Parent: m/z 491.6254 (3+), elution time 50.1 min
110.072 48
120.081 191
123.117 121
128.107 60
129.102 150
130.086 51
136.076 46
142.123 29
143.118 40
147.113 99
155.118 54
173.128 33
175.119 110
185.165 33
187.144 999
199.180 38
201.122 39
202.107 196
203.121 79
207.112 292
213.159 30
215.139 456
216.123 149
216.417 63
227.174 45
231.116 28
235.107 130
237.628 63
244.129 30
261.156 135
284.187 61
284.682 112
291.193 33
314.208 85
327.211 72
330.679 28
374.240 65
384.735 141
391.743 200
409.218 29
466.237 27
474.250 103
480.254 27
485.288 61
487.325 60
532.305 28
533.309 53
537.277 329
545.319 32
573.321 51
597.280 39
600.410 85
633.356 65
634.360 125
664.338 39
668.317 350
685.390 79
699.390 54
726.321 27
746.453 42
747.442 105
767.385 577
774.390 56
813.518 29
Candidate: RAVM[+15.9949]VSNVLLINK
Confidence: 0.90
Modifications: oxidation on M4; Elemental formula: C64H117N19O18S; Calculated monoisotopic mass: 1471.8545 Da; Precursor mass error: -0.1 ppm; Bonds covered: 10 of 12; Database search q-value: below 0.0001; Stretches of unproven order: R1-V3
What each peak is:
y1-H2O	129.102
y1-NH3	130.086
y1	147.113
b4²⁺	237.628
y2-NH3	244.129
y2	261.156
b3	327.211
b6²⁺	330.679
y3	374.240
b4	474.250
y4	487.325
a5	545.319
b5	573.321
y5	600.410
b7	774.390
y7	813.518

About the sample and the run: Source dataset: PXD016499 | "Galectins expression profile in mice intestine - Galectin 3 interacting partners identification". The sample was prepared from Mus musculus. Sample details: strain: C57BL/6; material: jejunum enterocytes. Protease used: trypsin. The spectra were recorded with HCD fragmentation.